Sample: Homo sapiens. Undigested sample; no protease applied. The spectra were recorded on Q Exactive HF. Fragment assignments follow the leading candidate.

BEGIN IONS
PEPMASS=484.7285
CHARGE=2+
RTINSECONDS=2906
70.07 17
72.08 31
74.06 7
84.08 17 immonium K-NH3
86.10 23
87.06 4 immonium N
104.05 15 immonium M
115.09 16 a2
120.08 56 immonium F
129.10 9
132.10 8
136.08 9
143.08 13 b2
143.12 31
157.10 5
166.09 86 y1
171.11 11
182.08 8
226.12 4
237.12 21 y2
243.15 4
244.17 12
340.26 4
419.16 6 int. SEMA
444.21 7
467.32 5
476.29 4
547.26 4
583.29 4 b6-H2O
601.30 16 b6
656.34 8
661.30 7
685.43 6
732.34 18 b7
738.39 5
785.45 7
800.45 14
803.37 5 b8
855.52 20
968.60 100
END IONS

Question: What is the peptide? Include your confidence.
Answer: {"AANKSEMAF": "99%"}

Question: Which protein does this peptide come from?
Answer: Melanoma-associated antigen D1 (MAGED1, Q9Y5V3), residues 138 to 146.

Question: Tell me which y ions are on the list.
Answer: y1 and y2.

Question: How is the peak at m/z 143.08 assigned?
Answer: At m/z 143.08: b2, corresponding to the first 2 residues (AA), charge 1+.

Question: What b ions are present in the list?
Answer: b2, b6, b7 and b8.